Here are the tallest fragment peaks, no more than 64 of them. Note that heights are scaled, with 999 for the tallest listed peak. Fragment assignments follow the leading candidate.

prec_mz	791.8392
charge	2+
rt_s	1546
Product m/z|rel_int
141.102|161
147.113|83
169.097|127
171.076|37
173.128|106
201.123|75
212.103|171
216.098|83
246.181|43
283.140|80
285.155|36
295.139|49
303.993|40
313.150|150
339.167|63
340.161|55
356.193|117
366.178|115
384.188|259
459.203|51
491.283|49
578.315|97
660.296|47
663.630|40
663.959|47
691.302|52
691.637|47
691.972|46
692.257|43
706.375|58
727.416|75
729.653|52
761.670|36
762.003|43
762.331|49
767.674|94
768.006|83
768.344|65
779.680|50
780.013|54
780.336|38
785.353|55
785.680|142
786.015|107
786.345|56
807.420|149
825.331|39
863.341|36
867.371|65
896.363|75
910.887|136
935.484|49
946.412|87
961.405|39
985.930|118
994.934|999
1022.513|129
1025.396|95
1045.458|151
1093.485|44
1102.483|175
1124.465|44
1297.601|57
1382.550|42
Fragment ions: 147.113 -> y1 +K; 825.331 -> y7; 896.363 -> y8 +A; 1025.396 -> y9 +E; 1124.465 -> y10 +V; 1382.550 -> y12 +EE; 201.123 -> b2 +TV; 459.203 -> b4 +EE; 961.405 -> y9-CH4SO; 173.128 -> a2
Possible peptides:
#1 TVEEVEAC(+57.02)M(+15.99)AGQDK (90%)
PTMs: carbamidomethylation on C8 and oxidation on M9; Elemental formula: C62H103N17O27S2; Explained intensity: 11%; Cleavages seen: 6 of 13; Protein match: Xaa-Pro dipeptidase (PEPD, A0AAA9U062); Measured neutral mass: 1581.664 Da; Order taken from the database: T1-V2, C8-D13

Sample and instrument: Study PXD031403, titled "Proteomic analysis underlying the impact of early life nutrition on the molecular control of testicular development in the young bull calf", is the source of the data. Sample organism: Bos taurus. For digestion, trypsin was used. The measurements used Q Exactive as the mass spectrometer and HCD for fragmentation.